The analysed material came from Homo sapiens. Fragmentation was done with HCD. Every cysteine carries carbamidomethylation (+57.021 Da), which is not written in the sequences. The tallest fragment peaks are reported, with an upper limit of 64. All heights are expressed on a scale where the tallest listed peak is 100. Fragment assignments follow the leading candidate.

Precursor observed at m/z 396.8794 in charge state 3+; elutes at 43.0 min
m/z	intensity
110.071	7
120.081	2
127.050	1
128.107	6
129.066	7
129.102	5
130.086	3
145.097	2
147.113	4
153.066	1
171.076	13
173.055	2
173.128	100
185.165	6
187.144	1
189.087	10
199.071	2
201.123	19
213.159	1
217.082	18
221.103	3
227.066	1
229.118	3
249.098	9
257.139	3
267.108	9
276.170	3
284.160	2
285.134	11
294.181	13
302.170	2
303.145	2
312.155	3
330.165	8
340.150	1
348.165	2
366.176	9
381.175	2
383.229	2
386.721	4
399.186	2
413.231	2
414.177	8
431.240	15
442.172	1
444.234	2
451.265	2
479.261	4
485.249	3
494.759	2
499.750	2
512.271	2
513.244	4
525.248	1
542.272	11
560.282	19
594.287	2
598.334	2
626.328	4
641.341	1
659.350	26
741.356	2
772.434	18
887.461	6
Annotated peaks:
ion	m/z
y1	147.113
y2	294.181
y3	431.240
y4	560.282
y5	659.350
y6	772.434
y6^2+	386.721
y7	887.461
y7^2+	444.234
y8^2+	494.759
b2	201.123
b3	302.170
y1-18	129.102
y1-17	130.086
y2-18	276.170
y3-18	413.231
y4-18	542.272
y5-18	641.341
b3-18	284.160
b4-18	399.186
b5-18	512.271
a2	173.128
int LV-28	185.165
int TD-28	189.087
int TD-18	199.071
int LV	213.159
int TD	217.082
int DL	229.118
int EH-18	249.098
int HF-28	257.139
int EH	267.108
int HF	285.134
int LTD-18	312.155
int LTD	330.165
int VEH-18	348.165
int VEH	366.176
int EHF	414.177
int LVEH	479.261
int VEHF	513.244
imm. H	110.071
imm. F	120.081
Suggested sequence: SLTDLVEHFK (very strong, 99%)
Modifications: none | Mass error: -1.9 ppm | Bonds covered: 8 of 9 | From protein: Tyrosine-protein phosphatase non-receptor type 6 (PTPN6, P29350) | Order taken from the database: S1-L2